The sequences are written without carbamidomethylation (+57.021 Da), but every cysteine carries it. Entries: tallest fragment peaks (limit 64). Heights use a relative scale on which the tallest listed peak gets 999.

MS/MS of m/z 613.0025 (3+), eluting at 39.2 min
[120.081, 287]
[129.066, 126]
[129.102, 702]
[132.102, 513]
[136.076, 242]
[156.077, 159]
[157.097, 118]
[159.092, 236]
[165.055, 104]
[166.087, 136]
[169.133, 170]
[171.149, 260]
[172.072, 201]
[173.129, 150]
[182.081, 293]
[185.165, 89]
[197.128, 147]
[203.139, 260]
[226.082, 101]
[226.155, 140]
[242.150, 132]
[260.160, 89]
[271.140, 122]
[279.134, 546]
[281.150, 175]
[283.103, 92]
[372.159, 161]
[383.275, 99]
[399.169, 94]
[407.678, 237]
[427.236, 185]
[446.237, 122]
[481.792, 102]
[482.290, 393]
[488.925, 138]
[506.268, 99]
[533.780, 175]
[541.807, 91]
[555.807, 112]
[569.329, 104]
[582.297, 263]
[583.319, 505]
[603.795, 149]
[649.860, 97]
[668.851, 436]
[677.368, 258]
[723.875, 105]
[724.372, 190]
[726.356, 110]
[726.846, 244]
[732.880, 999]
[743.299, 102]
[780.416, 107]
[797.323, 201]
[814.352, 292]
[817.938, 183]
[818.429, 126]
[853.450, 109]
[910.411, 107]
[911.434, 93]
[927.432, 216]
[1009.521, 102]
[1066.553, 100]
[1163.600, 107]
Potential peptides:
1. GVQKRPLDDGVGNQLGAL (prob. 90%)
Modified residues: none
Formula: C78H133N25O26
Mass error: +0.2 ppm
Share of listed intensity explained: 38%
Species: Homo sapiens
Ions assigned:
b14^2+	732.880
a2	129.102
y1	132.102
b11^2+	583.319
b13^2+	668.851
y2	203.139
b14-17^2+	724.372
b16^2+	817.938
b10^2+	533.780
y3-18	242.150
int. VGN	271.140
b2	157.097
b17^2+	853.450
b15-18^2+	780.416
b14-18^2+	723.875
b10	1066.553
y3	260.160

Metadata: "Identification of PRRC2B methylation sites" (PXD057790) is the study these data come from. The sample comes from Homo sapiens. Anti-HA immunoprecipitation from HEK 293T cells; S-trap digestion with chymotrypsin, reduction and alkylation, Oasis HLB cleanup; nanoAcquity nanoLC on Q Exactive Plus, DDA Top10; Proteome Discoverer search for arginine methylation. Sample details: strain: HEK 293T; extract: chymotrypsin digest. Proteins were subjected to digestion with chymotrypsin. MS2 fragmentation method: HCD.